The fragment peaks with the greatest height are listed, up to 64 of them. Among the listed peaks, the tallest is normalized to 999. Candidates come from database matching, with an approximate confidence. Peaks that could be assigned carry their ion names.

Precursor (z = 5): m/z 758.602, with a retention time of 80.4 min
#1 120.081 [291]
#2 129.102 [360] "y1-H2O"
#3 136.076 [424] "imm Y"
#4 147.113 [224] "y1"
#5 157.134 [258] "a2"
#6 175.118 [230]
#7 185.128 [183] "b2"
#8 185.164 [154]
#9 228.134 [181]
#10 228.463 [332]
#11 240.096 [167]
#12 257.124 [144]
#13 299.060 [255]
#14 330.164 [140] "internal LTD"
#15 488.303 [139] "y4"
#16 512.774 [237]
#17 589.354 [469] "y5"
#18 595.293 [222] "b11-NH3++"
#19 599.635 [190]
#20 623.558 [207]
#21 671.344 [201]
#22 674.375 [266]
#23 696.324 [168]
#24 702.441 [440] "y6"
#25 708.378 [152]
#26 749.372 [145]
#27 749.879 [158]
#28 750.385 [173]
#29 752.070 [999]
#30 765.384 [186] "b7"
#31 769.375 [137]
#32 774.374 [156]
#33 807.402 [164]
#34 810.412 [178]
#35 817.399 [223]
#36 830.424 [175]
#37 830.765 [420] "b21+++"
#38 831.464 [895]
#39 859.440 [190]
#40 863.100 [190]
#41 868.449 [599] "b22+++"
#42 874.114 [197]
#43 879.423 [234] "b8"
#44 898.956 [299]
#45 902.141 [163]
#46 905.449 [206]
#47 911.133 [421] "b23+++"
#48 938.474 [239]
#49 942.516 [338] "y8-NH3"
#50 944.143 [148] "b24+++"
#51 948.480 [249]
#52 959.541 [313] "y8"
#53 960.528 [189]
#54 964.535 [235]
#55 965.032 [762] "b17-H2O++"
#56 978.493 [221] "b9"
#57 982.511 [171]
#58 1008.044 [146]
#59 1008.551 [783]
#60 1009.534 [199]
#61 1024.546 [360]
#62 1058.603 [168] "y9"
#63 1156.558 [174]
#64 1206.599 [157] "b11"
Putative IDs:
- AIVHQTDNVIDQLKKENDHYQLQVQELTDLLK | good, 90%
Calculated monoisotopic mass: 3787.9745 Da | Intensity explained: 39% | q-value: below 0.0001 | Taxon: Homo sapiens | Measured neutral mass: 3787.974 Da

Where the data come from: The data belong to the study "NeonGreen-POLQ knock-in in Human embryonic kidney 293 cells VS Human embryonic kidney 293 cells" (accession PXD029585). Sampled organism(s): Homo sapiens. Sample conditions: strain: HEK-293T; material: nuclear extract; extract: mNeonGreen-Trap immunoprecipitation. Peptides were generated by digestion with trypsin. These are HCD spectra acquired on Orbitrap Exploris 480.